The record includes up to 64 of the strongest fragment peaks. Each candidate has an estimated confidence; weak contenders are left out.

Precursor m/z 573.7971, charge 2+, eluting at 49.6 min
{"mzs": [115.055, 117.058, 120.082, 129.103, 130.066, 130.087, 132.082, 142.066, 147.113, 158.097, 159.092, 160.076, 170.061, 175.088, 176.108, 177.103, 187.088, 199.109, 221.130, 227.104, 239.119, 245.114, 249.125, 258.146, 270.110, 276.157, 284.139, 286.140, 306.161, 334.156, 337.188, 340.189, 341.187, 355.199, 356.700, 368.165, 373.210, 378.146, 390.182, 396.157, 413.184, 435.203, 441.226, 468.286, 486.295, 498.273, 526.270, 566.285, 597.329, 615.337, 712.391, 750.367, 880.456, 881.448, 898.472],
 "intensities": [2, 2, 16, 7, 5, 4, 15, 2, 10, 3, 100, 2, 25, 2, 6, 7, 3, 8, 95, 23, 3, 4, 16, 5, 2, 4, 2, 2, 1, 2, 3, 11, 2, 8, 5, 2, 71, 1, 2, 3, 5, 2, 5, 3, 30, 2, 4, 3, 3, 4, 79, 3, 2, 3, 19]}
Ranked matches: {"TFWPELPEK": 0.99}
Molecular formula: C56H79N11O15 | Error: +3.4 ppm | Matched intensity: 84% | Organism: Homo sapiens | Measured neutral mass: 1145.580 Da
Annotated peaks: 120.082 -> imm(F), 129.103 -> y1-H2O, 130.087 -> y1-NH3, 147.113 -> y1, 159.092 -> imm(W), 199.109 -> int(PE-CO), 221.130 -> a2, 227.104 -> int(PE), 249.125 -> b2, 258.146 -> y2-H2O, 276.157 -> y2, 284.139 -> int(WP), 306.161 -> int(FW-CO), 334.156 -> int(FW), 340.189 -> int(PEL), 355.199 -> y3-H2O, 356.700 -> y6^2, 373.210 -> y3, 413.184 -> int(WPE), 435.203 -> b3, 441.226 -> y7-NH3^2, 468.286 -> y4-H2O, 486.295 -> y4, 526.270 -> int(WPEL), 566.285 -> int(PELPE), 597.329 -> y5-H2O, 615.337 -> y5, 712.391 -> y6, 880.456 -> y7-H2O, 881.448 -> y7-NH3, 898.472 -> y7

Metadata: Organism(s): Homo sapiens. The peptide ions were fragmented by HCD.